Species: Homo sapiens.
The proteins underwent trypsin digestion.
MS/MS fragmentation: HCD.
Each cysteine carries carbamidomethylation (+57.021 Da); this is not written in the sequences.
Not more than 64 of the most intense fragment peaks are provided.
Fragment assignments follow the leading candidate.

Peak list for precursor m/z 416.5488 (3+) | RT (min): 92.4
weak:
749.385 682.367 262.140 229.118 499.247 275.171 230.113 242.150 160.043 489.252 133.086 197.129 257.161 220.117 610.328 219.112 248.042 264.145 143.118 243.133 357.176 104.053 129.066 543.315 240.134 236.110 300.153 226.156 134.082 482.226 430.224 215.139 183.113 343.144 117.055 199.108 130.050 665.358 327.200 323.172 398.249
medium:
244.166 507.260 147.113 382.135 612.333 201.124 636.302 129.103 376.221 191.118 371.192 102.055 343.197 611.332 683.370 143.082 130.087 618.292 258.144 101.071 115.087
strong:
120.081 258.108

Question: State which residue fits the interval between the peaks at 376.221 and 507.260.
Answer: The gap comes to 131.039. The residue that fits is methionine (M), residue mass 131.040.

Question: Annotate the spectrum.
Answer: 101.071 is Q immonium | 102.055 is E immonium | 104.053 is M immonium | 115.087 is a2+ | 129.103 is y1-H2O+ | 130.087 is y1-NH3+ | 143.082 is b2+ | 147.113 is y1+ | 230.113 is a3+ | 257.161 is y2-H2O+ | 258.108 is b3+ | 258.144 is y2-NH3+ | 275.171 is y2+ | 300.153 is internal ADL | 343.197 is a4+ | 357.176 is internal DLQ | 371.192 is b4+ | 376.221 is y3+ | 430.224 is y7-H2O++ | 482.226 is b5-NH3+ | 489.252 is y4-H2O+ | 499.247 is b5+ | 507.260 is y4+ | 612.333 is b6+ | 618.292 is y5-H2O+ | 636.302 is y5+ | 749.385 is y6+

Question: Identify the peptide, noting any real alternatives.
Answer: AADLQLEMTQK (confidence 0.99)

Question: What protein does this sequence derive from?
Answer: Branched-chain-amino-acid aminotransferase, mitochondrial (BCAT2, O15382), residues 34 to 44.

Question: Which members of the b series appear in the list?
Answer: b2, b3, b4, b5 and b6.

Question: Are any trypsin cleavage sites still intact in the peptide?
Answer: No missed cleavages.